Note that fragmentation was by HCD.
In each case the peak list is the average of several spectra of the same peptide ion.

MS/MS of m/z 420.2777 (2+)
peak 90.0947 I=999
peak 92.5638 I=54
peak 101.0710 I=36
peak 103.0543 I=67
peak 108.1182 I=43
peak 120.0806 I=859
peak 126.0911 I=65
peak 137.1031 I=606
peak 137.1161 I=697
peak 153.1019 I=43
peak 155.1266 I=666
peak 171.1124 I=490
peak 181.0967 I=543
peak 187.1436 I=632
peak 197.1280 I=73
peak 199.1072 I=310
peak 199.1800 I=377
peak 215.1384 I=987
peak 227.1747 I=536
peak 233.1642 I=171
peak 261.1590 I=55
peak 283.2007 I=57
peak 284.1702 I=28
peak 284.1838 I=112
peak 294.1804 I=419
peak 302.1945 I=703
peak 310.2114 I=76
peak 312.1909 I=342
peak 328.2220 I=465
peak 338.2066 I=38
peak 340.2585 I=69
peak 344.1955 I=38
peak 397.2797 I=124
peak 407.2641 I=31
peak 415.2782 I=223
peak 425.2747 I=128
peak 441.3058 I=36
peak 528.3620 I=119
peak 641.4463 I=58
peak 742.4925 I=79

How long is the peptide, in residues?
A total of 7 residues.

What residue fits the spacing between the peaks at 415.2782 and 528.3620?
The difference is 113.0838, which corresponds to leucine or isoleucine (L/I), residue mass 113.0841.

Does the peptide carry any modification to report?
Yes, it is modified: a heavy SILAC label on K7.

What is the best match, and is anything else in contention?
PTLLLFK[+8.0142]
Confidence in the match: 0.99

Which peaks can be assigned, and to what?
215.14 = int TL, 120.08 = immonium F, 302.19 = y2, 137.12 = y1-18, 155.13 = y1, 187.14 = int TL-28, 181.10 = b2-18, 227.17 = int LL, 171.11 = a2, 328.22 = int TLL, 294.18 = b3-18, 199.18 = int LL-28, 312.19 = b3, 199.11 = b2, 415.28 = y3, 233.16 = int LF-28, 425.27 = b4, 397.28 = a4, 528.36 = y4, 284.18 = y2-18, 742.49 = y6, 310.21 = int TLL-18, 197.13 = int TL-18, 340.26 = int LLL, 641.45 = y5, 261.16 = int LF, 441.31 = int TLLL, 407.26 = b4-18

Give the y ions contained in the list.
y1, y2, y3, y4, y5 and y6.

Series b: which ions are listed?
b2, b3 and b4.

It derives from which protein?
Thioredoxin 1 (trxA, P0AA25), residues 77 to 83.

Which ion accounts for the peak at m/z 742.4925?
m/z 742.4925 = y6; the last 6 residues (TLLLFK), charge 1+.